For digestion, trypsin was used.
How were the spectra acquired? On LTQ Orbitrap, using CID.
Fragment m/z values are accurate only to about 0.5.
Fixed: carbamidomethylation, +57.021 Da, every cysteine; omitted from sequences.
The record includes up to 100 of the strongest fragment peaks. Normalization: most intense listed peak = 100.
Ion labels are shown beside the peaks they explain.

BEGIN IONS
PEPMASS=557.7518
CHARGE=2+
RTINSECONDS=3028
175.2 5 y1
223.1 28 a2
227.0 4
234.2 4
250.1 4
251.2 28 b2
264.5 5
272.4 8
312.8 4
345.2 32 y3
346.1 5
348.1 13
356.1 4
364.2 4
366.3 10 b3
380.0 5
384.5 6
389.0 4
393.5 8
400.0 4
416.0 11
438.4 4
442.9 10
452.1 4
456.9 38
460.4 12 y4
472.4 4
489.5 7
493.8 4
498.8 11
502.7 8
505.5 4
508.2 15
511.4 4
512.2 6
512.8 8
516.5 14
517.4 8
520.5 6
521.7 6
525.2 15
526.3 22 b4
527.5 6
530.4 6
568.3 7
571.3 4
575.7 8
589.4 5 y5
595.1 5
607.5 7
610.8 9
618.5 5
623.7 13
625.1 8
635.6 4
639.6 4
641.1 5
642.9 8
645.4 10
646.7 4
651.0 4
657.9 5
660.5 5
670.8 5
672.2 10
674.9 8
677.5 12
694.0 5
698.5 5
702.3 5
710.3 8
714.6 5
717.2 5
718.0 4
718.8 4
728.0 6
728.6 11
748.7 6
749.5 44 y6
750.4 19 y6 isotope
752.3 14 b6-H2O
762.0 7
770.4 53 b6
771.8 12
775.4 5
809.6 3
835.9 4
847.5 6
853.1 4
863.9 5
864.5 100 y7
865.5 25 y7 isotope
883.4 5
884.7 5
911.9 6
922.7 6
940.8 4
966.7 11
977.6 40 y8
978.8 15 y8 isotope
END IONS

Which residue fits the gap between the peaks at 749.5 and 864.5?
It works out to 115.0, which fits aspartate (D) (residue mass 115.0).

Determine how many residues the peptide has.
The peptide is 9 residues long.

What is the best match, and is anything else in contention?
HLDCEDLGR (confident)